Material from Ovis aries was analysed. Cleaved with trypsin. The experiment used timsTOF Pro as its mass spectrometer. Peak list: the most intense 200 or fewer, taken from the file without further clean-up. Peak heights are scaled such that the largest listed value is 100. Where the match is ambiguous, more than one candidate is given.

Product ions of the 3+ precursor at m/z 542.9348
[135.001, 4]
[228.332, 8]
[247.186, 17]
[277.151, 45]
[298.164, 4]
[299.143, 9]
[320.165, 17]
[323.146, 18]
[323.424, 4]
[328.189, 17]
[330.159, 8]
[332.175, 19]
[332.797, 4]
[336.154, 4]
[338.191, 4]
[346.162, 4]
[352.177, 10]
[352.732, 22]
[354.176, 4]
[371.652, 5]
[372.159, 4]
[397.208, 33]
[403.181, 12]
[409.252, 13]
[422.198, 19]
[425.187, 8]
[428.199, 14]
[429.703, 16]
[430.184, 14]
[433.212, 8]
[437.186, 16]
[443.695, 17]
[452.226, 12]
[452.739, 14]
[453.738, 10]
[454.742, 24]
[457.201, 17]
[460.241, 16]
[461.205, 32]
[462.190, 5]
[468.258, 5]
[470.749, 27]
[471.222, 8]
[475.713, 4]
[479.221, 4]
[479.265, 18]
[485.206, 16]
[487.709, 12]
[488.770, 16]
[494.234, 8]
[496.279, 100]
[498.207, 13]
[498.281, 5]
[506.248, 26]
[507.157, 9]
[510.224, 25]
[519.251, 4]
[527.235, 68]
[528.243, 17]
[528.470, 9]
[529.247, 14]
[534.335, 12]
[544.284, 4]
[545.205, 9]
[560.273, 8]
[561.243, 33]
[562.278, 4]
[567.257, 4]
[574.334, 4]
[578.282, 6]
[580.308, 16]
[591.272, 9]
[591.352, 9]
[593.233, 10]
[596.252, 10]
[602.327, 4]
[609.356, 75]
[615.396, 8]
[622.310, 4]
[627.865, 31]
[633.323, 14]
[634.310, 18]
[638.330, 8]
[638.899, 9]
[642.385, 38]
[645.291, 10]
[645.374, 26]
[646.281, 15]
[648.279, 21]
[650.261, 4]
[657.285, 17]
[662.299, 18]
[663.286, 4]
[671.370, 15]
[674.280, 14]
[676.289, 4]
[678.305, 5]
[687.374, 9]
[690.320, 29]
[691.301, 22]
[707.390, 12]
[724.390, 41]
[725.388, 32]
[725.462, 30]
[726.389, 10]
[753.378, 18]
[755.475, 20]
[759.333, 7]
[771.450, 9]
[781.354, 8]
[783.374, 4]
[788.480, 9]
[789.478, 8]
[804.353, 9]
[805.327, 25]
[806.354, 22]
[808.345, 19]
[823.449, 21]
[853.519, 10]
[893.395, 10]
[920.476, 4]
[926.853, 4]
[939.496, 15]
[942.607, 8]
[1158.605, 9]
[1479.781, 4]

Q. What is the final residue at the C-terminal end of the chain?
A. Lysine, written K.

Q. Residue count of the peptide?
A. Length: 14 residues.

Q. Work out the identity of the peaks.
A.
y3 409.252
y4 496.279
y5 609.356
y6 724.390
y7 823.449
b5 527.235
b7 804.353
b12 2+ 691.301
y5-H2O 591.352
y8-NH3 920.476
y8-H2O 2+ 460.241
b8-NH3 2+ 443.695
int(VDL) 328.189
b5 13C 528.243
y6 13C 725.388
y6 13C2 726.389

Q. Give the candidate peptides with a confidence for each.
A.
1. AGHNFYNVDLSYVK (confident)

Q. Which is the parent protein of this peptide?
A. Cathepsin B (CTSB, P83205), residues 43 to 56 (shared; other genes: 1).

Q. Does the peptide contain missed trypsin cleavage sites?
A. None.

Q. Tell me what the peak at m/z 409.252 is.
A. m/z 409.252 is due to y3, that is, the last 3 residues (YVK), charge 1+.